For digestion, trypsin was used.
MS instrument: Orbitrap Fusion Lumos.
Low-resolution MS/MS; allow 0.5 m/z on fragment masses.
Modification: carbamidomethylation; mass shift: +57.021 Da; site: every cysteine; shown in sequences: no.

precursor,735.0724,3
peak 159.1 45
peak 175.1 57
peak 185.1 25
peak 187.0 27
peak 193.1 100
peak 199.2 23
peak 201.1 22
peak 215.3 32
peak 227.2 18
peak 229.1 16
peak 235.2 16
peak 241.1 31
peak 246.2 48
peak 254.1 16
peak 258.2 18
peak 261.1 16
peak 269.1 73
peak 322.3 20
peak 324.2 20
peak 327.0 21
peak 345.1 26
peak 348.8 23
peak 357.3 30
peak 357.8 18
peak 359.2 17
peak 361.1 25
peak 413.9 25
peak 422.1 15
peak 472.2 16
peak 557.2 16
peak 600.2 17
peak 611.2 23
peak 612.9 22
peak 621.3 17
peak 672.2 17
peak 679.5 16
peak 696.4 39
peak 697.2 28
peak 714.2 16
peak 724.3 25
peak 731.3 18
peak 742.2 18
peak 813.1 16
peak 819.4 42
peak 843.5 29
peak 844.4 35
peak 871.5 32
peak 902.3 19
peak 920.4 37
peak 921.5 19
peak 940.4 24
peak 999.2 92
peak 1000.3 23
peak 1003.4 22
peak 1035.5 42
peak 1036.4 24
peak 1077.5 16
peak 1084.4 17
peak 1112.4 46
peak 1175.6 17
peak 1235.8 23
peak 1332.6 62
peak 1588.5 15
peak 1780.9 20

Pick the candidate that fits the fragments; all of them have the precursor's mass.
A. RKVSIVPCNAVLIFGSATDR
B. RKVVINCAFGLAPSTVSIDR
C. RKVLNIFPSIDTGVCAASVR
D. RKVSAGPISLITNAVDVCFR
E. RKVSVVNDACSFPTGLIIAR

Which one? C, RKVLNIFPSIDTGVCAASVR. Tally of matched b and y ions: 5 for A, 3 for B, 11 for C, 6 for D and 6 for E.

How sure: 99%
Interpreted peaks:
m/z 175.1: y1
m/z 193.1: b3++
m/z 361.1: y3
m/z 696.4: a6
m/z 724.3: b6
m/z 731.3: y14-H2O++
m/z 819.4: y8
m/z 843.5: a7
m/z 871.5: b7
m/z 920.4: y9
m/z 921.5: y9 13C
m/z 1035.5: y10
m/z 1036.4: y10 13C
m/z 1332.6: y13